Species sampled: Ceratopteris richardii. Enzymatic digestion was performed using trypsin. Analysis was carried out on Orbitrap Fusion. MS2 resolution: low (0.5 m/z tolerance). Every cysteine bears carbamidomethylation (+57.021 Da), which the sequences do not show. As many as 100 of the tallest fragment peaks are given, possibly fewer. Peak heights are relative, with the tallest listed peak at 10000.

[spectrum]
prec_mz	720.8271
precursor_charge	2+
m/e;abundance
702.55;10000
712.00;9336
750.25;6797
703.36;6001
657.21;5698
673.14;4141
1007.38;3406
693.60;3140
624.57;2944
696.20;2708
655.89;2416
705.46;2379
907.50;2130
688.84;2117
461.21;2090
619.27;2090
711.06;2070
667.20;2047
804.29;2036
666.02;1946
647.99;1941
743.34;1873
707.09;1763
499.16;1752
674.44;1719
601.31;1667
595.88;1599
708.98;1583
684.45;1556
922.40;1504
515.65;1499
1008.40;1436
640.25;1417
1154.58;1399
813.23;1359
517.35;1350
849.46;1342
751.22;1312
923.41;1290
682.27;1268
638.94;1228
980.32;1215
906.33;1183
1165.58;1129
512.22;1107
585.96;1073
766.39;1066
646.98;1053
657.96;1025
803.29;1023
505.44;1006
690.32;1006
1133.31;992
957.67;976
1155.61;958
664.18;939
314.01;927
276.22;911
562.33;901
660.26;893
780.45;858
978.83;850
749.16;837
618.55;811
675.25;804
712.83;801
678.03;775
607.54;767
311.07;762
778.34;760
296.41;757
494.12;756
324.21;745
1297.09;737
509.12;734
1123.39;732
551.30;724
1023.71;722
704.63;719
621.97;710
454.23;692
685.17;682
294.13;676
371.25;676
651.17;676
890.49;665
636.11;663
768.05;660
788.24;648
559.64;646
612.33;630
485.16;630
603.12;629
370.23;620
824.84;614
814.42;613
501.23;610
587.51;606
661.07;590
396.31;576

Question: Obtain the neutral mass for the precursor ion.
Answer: It comes to 1439.640 Da, via (m/z − 1.00728) × 2.

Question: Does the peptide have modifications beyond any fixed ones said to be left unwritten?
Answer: Yes, report oxidation on M5.

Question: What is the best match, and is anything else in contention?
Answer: AGGTM[+15.9949]TGVMSAANEK
Certainty: 0.85
Next best: AGGTMTGVM[+15.9949]SAANEK, probability 0.15
Same sequence; the site is what is uncertain.

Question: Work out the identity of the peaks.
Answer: 276.22: y2, 461.21: y4, 601.31: y6-H2O, 619.27: y6, 657.21: y13(2+), 673.14: b8-H2O, 712.00: parent-H2O(2+), 750.25: y7, 751.22: y7 iso1, 804.29: b9-H2O, 849.46: y8, 906.33: y9, 980.32: b11, 1007.38: y10, 1008.40: y10 iso1, 1154.58: y11, 1155.61: y11 iso1, 1165.58: b13

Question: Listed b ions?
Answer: b11 and b13.

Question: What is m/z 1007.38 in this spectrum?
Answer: The annotation at m/z 1007.38 is y10, which stands for the last 10 residues (TGVMSAANEK), charge 1+.

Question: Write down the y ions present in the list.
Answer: y2, y4, y6, y7, y8, y9, y10, y11 and y13.